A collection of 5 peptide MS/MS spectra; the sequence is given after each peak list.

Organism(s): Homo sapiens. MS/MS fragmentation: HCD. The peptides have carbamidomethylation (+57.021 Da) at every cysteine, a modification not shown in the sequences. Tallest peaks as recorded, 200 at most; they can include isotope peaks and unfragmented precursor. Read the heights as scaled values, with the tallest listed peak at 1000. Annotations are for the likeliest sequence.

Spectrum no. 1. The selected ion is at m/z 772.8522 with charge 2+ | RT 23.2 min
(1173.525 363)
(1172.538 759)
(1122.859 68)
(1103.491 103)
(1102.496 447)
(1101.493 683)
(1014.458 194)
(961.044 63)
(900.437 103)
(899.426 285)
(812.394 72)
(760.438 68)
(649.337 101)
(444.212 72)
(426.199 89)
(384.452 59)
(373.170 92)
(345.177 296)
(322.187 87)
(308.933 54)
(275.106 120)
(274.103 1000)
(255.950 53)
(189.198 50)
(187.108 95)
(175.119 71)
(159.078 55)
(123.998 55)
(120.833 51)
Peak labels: 175.119 y1 | 322.187 y2 | 649.337 y5 | 812.394 y6 | 899.426 y7 | 1014.458 y8 | 1101.493 y9 | 1172.538 y10 | 159.078 b2 | 274.103 b3 | 373.170 b4 | 444.212 b5 | 426.199 b5-H2O | 345.177 a4 | 275.106 b3 13C | 900.437 y7 13C | 1102.496 y9 13C | 1103.491 y9 13C2
Plausible peptides:
* TGDVASDSYNNVFR (prob. 99%)

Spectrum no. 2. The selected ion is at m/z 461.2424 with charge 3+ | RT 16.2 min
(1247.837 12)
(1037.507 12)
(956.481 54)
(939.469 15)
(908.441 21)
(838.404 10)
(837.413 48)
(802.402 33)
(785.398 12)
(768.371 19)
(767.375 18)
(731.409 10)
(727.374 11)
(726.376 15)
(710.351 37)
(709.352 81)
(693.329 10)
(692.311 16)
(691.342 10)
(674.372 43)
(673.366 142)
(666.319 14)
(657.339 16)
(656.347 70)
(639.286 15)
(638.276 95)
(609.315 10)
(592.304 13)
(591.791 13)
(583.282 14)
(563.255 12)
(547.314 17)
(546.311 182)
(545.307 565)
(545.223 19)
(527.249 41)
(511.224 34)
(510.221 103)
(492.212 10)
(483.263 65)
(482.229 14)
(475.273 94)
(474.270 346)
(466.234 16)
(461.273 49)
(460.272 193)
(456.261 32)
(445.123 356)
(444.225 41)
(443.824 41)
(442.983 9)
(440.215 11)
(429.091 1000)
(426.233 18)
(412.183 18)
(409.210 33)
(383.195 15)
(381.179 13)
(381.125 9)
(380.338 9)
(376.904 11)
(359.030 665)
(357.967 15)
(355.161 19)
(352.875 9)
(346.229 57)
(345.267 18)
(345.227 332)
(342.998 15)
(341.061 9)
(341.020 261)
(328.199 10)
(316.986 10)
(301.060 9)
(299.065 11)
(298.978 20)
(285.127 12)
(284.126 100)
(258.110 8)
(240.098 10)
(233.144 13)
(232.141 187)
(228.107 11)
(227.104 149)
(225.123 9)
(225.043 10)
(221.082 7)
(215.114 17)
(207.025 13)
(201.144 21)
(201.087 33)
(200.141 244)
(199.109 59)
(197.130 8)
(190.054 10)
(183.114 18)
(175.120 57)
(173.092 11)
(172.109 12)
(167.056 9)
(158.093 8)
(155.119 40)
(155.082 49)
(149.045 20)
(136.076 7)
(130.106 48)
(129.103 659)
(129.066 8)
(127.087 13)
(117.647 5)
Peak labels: 175.120 y1 | 232.141 y2 | 345.227 y3 | 474.270 y4 | 545.307 y5 | 673.366 y6 | 802.402 y7 | 956.481 y9 | 591.791 y11++ | 200.141 b2 | 426.233 b4 | 483.263 b5 | 709.352 b7 | 837.413 b8 | 908.441 b9 | 1037.507 b10 | 158.093 y1-NH3 | 215.114 y2-NH3 | 328.199 y3-NH3 | 456.261 y4-H2O | 656.347 y6-NH3 | 939.469 y9-NH3 | 583.282 y11-NH3++ | 183.114 b2-NH3 | 409.210 b4-NH3 | 466.234 b5-NH3 | 691.342 b7-H2O | 284.126 internal PEG | 355.161 internal PEQ | 381.179 internal PEGP | 412.183 internal GPEQ | 510.221 internal PEGPE | 638.276 internal PEGPEQ | 201.144 b2 13C | 233.144 y2 13C | 285.127 internal PEG 13C | 346.229 y3 13C | 475.273 y4 13C | 511.224 internal PEGPE 13C | 546.311 y5 13C | 547.314 y5 13C2 | 674.372 y6 13C | 710.351 b7 13C
Plausible peptides:
* AKPEGPEQAELGR (prob. 99%)

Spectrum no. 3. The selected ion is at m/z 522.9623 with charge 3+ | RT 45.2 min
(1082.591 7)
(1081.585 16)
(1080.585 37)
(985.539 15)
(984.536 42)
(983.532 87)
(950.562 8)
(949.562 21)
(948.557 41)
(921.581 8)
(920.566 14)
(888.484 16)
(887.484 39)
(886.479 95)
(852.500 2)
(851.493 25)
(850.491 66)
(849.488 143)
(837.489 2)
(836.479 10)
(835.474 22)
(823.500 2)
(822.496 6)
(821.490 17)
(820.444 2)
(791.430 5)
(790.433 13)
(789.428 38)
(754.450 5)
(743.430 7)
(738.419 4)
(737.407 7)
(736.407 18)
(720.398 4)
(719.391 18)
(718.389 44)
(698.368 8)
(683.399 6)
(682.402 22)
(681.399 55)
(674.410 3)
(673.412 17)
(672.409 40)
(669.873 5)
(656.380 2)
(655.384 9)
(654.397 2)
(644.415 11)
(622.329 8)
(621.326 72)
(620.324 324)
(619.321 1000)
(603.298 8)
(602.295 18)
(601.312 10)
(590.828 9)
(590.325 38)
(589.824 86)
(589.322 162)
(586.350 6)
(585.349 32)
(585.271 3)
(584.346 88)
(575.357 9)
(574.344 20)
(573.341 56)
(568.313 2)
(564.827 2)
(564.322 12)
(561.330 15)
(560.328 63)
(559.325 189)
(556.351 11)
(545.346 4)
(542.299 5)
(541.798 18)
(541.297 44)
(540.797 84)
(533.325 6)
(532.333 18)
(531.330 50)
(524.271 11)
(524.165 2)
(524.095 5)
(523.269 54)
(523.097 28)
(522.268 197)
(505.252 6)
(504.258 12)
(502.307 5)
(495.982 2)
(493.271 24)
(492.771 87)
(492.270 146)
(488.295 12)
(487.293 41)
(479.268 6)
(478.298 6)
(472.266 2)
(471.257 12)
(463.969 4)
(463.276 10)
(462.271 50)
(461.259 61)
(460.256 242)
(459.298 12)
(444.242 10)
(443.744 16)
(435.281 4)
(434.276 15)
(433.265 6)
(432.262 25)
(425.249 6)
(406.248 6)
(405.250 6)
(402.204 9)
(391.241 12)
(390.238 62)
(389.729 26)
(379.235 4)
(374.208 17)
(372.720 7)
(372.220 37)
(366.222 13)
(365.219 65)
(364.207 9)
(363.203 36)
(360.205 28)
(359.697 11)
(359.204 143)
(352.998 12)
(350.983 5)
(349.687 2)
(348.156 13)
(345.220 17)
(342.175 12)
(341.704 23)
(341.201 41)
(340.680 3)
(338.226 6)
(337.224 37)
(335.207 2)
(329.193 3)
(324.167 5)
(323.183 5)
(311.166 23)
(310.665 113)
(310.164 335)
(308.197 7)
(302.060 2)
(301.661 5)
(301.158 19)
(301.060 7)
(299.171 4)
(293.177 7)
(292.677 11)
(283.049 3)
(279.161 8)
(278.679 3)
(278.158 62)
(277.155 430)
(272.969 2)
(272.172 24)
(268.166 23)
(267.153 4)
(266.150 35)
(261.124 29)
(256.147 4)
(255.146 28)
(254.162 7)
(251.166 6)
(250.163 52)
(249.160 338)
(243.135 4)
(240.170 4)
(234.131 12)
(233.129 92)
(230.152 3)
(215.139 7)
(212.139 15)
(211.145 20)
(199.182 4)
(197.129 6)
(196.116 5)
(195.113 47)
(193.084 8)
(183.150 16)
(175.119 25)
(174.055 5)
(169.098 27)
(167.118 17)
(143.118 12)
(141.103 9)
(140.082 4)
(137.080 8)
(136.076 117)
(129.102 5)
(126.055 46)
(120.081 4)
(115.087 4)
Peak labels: 175.119 y1 | 272.172 y2 | 359.204 y3 | 619.321 y5 | 310.164 y5++ | 718.389 y6 | 359.697 y6++ | 789.428 y7 | 886.479 y8 | 443.744 y8++ | 983.532 y9 | 492.270 y9++ | 1080.585 y10 | 540.797 y10++ | 589.322 y11++ | 277.155 b2 | 390.238 b3 | 487.293 b4 | 584.346 b5 | 681.399 b6 | 849.488 b8 | 948.557 b9 | 254.162 y2-H2O | 255.146 y2-NH3 | 342.175 y3-NH3 | 504.258 y4-H2O | 601.312 y5-H2O | 602.295 y5-NH3 | 301.158 y5-H2O++ | 249.160 a2 | 459.298 a4 | 556.351 a5 | 821.490 a8 | 920.566 a9 | 141.103 internal PA-CO | 167.118 internal PP-CO | 169.098 internal PA | 183.150 internal IP-CO | 195.113 internal PP | 197.129 internal VP | 211.145 internal IP | 233.129 internal PY-CO | 261.124 internal PY | 266.150 internal PPA | 268.166 internal PAV | 308.197 internal IPP | 348.156 internal PYS | 363.203 internal PPPA | 365.219 internal PPAV | 374.208 internal YIP | 405.250 internal IPPP | 460.256 internal PPPPA | 462.271 internal PPPAV | 471.257 internal YIPP | 559.325 internal PPPPAV | 136.076 Y immonium | 137.080 Y immonium 13C | 196.116 internal PP 13C | 234.131 internal PY-CO 13C | 250.163 a2 13C | 251.166 a2 13C2 | 256.147 y2-NH3 13C | 267.153 internal PPA 13C | 278.158 b2 13C | 279.161 b2 13C2 | 301.661 y5-H2O++ 13C | 310.665 y5++ 13C | 311.166 y5++ 13C2 | 360.205 y3 13C | 364.207 internal PPPA 13C | 366.222 internal PPAV 13C | 391.241 b3 13C | 444.242 y8++ 13C | 461.259 internal PPPPA 13C | 463.276 internal PPPAV 13C | 488.295 b4 13C | 492.771 y9++ 13C | 493.271 y9++ 13C2 | 541.297 y10++ 13C | 541.798 y10++ 13C2 | 542.299 y10++ 13C3 | 560.328 internal PPPPAV 13C | 561.330 internal PPPPAV 13C2 | 585.349 b5 13C | 586.350 b5 13C2 | 589.824 y11++ 13C | 590.325 y11++ 13C2 | 590.828 y11++ 13C3 | 603.298 y5-NH3 13C | 620.324 y5 13C | 621.326 y5 13C2 | 622.329 y5 13C3 | 682.402 b6 13C | 683.399 b6 13C2 | 719.391 y6 13C | 720.398 y6 13C2 | 790.433 y7 13C | 791.430 y7 13C2 | 822.496 a8 13C | 823.500 a8 13C2 | 850.491 b8 13C | 851.493 b8 13C2 | 852.500 b8 13C3 | 887.484 y8 13C | 888.484 y8 13C2 | 949.562 b9 13C | 950.562 b9 13C2 | 984.536 y9 13C | 985.539 y9 13C2 | 1081.585 y10 13C | 1082.591 y10 13C2
Plausible peptides:
* LYIPPPPAVPYSPR (prob. 99%)

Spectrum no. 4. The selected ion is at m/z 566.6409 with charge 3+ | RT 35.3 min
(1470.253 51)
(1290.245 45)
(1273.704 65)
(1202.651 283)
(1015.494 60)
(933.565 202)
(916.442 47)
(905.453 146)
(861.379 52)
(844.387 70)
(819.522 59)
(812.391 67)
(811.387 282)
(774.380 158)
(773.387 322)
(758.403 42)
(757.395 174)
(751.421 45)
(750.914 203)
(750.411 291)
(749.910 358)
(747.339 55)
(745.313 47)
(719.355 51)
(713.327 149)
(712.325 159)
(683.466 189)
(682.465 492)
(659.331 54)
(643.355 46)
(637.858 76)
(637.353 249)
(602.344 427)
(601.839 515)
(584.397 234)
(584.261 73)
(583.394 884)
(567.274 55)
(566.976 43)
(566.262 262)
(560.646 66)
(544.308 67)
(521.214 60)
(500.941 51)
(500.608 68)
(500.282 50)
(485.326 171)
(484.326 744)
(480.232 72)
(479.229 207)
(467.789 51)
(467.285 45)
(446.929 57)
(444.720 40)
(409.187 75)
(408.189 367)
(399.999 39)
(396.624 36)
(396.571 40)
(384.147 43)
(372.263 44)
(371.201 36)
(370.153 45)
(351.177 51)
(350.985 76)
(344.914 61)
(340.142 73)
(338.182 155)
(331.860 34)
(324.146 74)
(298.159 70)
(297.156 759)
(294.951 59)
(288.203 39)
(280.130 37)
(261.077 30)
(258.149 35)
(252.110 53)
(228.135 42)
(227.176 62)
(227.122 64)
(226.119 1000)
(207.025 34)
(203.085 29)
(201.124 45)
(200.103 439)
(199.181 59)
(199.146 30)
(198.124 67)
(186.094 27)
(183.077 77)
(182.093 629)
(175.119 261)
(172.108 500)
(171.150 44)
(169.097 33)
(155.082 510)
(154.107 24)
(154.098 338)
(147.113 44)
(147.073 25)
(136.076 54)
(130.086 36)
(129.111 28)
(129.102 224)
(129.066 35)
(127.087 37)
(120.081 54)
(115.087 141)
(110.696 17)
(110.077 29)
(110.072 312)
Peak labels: 175.119 y1 | 288.203 y2 | 484.326 y4 | 583.394 y5 | 682.465 y6 | 819.522 y7 | 933.565 y8 | 467.285 y8++ | 601.839 y11++ | 1273.704 y12 | 637.353 y12++ | 749.910 y14++ | 200.103 b2 | 297.156 b3 | 544.308 y10-H2O++ | 182.093 b2-H2O | 183.077 b2-NH3 | 280.130 b3-NH3 | 408.189 b4-NH3 | 479.229 b5-NH3 | 747.339 b8-H2O | 861.379 b9-H2O | 172.108 a2 | 127.087 internal PG-CO | 155.082 internal PG | 169.097 internal AP | 171.150 internal VV-CO | 198.124 internal PQ-CO | 199.146 internal VV | 226.119 internal PQ | 252.110 internal NH | 351.177 internal NHV | 521.214 internal PGDNH | 566.262 internal PQAPGD | 110.072 H immonium | 227.122 internal PQ 13C | 298.159 b3 13C | 467.789 y8++ 13C | 480.232 b5-NH3 13C | 485.326 y4 13C | 584.397 y5 13C | 602.344 y11++ 13C | 637.858 y12++ 13C | 683.466 y6 13C | 750.411 y14++ 13C | 750.914 y14++ 13C2 | 751.421 y14++ 13C3
Plausible peptides:
* QAPQAPGDNHVVPVLR (prob. 99%)

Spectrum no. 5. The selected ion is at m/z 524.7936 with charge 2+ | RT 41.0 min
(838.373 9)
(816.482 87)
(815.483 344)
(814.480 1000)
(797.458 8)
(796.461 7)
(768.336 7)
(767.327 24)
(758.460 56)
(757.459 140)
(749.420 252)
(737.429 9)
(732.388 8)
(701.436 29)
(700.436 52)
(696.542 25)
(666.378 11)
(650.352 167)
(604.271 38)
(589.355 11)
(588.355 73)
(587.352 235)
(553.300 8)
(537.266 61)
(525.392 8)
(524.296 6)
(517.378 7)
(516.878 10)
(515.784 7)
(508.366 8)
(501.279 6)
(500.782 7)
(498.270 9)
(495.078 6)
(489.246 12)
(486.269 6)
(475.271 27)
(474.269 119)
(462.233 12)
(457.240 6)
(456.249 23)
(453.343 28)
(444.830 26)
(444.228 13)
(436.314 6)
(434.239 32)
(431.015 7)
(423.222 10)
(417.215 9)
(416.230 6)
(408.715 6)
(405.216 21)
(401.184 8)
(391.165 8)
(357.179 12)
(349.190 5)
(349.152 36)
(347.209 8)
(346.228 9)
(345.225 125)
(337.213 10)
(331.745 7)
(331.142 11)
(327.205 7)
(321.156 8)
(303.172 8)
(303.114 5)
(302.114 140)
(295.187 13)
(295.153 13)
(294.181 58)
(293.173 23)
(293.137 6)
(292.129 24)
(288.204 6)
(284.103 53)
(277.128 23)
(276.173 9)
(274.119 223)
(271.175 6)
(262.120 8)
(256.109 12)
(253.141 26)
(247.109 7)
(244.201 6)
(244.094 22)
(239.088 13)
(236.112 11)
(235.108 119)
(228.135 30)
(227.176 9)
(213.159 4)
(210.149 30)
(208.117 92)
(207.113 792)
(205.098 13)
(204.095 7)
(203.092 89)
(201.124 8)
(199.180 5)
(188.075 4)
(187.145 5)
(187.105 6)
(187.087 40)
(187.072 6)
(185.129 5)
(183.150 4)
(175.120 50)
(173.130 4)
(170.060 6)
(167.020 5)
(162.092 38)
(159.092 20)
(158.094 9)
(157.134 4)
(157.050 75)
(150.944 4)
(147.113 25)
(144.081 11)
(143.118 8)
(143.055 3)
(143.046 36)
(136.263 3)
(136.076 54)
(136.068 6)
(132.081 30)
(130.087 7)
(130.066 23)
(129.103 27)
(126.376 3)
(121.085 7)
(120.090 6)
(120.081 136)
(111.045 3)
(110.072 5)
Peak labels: 175.120 y1 | 288.204 y2 | 345.225 y3 | 474.269 y4 | 587.352 y5 | 294.181 y5++ | 700.436 y6 | 757.459 y7 | 814.480 y8 | 235.108 b2 | 292.129 b3 | 349.152 b4 | 462.233 b5 | 158.094 y1-NH3 | 271.175 y2-NH3 | 457.240 y4-NH3 | 797.458 y8-NH3 | 274.119 b3-H2O | 331.142 b4-H2O | 444.228 b5-H2O | 207.113 a2 | 321.156 a4 | 434.239 a5 | 515.784 prec-H2O++ | 187.072 internal EG | 199.180 internal LL-CO | 205.098 internal FG | 227.176 internal LL | 228.135 internal GGL | 262.120 internal FGG | 120.081 F immonium | 121.085 F immonium 13C | 208.117 a2 13C | 236.112 b2 13C | 346.228 y3 13C | 475.271 y4 13C | 588.355 y5 13C | 589.355 y5 13C2 | 701.436 y6 13C | 758.460 y7 13C | 815.483 y8 13C | 816.482 y8 13C2
Plausible peptides:
* SFGGLLEGIR (prob. 99%)